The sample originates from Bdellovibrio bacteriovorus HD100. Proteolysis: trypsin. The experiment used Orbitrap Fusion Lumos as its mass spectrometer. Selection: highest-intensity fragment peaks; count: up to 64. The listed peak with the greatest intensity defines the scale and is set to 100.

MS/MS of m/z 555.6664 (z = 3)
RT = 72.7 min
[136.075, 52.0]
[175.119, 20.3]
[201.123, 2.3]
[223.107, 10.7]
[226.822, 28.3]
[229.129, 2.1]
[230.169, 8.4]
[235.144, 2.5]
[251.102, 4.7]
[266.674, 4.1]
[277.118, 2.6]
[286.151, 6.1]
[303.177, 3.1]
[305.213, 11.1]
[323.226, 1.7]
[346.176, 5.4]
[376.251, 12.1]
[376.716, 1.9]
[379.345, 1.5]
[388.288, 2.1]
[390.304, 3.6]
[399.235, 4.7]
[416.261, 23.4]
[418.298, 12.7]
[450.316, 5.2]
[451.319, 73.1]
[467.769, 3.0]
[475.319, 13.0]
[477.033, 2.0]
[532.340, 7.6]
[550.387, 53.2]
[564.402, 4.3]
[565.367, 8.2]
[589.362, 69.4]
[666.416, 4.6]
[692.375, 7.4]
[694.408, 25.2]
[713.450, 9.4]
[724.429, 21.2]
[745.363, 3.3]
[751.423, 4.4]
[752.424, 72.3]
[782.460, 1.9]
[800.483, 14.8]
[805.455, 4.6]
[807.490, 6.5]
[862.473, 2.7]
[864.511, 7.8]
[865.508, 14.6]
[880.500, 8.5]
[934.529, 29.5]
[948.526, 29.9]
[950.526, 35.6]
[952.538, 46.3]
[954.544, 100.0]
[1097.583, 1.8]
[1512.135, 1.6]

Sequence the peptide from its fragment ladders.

The precursor ion at m/z 555.6664 carries charge 3+, so its neutral mass is 1663.977 Da.

y series, C-terminal residue first, counted from water plus a proton (19.018):
y1 451.319: +432.301 = K(+304.21)
y2 550.387: +99.068 = V
y3 713.450: +163.063 = Y
y4 800.483: +87.033 = S
Last y ion to MH+: 864.50 = an unassigned stretch

b ions in order from the N-terminus, measured from a proton (1.007):
b1 376.251: +375.244 = A with the terminal +304.21
b2 475.319: +99.068 = V
b3 532.340: +57.021 = G
b4 589.362: +57.022 = G
b5 752.424: +163.062 = Y
b6 865.508: +113.084 = L/I
b7 952.538: +87.030 = S
Remainder from the last b ion to MH+ minus water: 694.44 = an unassigned stretch

The matched sequence, (tmtpro)-AVGGYLSYVK(tmtpro), has a theoretical mass of 1663.979 Da. The mass differences alone cannot distinguish L from I.

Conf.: confident
Annotation: Y immonium = 136.075 | int. LS = 201.123 | int. SY-CO = 223.107 | int. SY = 251.102 | tag ion = 305.213 | b1 = 376.251 | y1 = 451.319 | b2 = 475.319 | b3 = 532.340 | y2 = 550.387 | b4 = 589.362 | y3 = 713.450 | a5 = 724.429 | b5 = 752.424 | y4 = 800.483 | b6 = 865.508 | b7-H2O = 934.529 | b7 = 952.538 | b8-H2O = 1097.583